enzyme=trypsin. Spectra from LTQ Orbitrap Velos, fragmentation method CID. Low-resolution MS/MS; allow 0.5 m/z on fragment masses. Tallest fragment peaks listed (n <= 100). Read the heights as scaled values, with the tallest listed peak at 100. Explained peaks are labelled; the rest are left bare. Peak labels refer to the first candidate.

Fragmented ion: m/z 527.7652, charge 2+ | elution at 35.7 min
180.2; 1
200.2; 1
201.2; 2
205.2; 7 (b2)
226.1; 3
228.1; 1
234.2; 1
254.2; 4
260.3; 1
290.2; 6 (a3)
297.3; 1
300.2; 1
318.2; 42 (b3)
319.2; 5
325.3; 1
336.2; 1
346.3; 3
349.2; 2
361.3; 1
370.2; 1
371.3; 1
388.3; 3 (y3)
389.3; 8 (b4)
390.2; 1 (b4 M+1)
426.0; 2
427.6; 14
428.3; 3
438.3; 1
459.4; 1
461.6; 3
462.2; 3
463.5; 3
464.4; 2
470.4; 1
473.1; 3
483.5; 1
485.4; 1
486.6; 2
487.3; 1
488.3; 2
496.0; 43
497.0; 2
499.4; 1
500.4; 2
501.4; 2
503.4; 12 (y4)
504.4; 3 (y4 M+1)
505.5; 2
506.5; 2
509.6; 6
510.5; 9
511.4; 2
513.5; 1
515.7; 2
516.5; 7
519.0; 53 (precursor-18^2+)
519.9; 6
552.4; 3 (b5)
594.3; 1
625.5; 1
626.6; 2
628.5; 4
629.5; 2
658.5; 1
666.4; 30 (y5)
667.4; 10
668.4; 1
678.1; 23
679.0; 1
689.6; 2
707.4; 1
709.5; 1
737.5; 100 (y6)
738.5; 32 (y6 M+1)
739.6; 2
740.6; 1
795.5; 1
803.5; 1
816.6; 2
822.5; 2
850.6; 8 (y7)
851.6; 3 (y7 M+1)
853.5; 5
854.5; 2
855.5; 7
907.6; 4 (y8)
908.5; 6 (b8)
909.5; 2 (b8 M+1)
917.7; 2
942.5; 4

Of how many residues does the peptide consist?
Length: 9 residues.

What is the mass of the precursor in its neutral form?
1053.516 Da [(m/z − 1.00728) × 2].

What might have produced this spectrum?
M(+15.99)GIAYDQIK - very strong, 99%

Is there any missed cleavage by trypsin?
None present.